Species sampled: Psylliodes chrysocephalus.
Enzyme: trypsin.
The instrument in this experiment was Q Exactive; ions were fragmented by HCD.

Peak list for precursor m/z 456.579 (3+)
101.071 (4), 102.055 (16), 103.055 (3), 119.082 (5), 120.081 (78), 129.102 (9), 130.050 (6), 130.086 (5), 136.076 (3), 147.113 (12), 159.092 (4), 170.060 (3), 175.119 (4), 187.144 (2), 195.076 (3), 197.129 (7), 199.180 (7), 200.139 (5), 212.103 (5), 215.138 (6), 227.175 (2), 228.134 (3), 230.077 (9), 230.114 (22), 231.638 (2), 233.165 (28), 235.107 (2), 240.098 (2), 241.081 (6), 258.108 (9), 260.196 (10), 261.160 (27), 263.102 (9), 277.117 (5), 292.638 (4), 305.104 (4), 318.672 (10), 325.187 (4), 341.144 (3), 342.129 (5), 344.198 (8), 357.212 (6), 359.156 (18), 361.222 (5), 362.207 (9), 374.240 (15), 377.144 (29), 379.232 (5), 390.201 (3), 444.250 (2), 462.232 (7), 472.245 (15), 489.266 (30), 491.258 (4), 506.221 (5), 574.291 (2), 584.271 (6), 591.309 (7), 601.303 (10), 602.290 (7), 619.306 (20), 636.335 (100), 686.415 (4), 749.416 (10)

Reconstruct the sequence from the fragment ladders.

With m/z 456.579 and charge 3+, the precursor has a neutral mass of 1366.715 Da.

Reading the y ions from the C-terminus, with water plus a proton (19.018) as the start:
y1 147.113: +128.095 = K
y2 260.196: +113.083 = L/I
y3 374.240: +114.044 = N
y4 489.266: +115.026 = D
y5 636.335: +147.069 = F
y6 749.416: +113.081 = L/I
Delta mass, final y ion to intact peptide (MH+): 618.31 = a gap of unknown composition

b ladder as read from the N-terminus, with a proton (1.007) as the base:
b2 261.160: +260.153 = a gap consistent with F + L/I
b3 362.207: +101.047 = T
b5 619.306: +257.099 = a gap consistent with A + W, or C(+57.02) + P, or E + Q

From these steps alone: <gap 260.153>T<gap 257.099>LFDNLK. Leu and Ile weigh the same, so both are written L.

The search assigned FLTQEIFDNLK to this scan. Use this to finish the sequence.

260.153 Da is FL, whose residues add up to 260.152.
257.099 Da is QE, whose residues add up to 257.101.
The peptide's calculated mass is 1366.713 Da.

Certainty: 99%
Marked peaks: 636.335 = y5, 120.081 = imm(F), 489.266 = y4, 377.144 = int FDN, 233.165 = a2, 261.160 = b2, 230.114 = int TQ, 619.306 = b5, 359.156 = int TQE, 102.055 = imm(E), 374.240 = y3, 472.245 = y4-NH3, 147.113 = y1, 318.672 = y5^2+, 260.196 = y2, 601.303 = b5-H2O, 749.416 = y6, 362.207 = b3, 258.108 = int QE, 129.102 = y1-H2O, 230.077 = int DN, 263.102 = int FD, 344.198 = b3-H2O, 197.129 = int LT-H2O, 591.309 = a5, 215.138 = int LT, 357.212 = y3-NH3, 130.086 = y1-NH3, 212.103 = int TQ-H2O, 200.139 = int NL-CO, 101.071 = imm(Q), 341.144 = int TQE-H2O, 228.134 = int NL, 390.201 = int EIF, 240.098 = int QE-H2O, 187.144 = int LT-CO, 235.107 = int FD-CO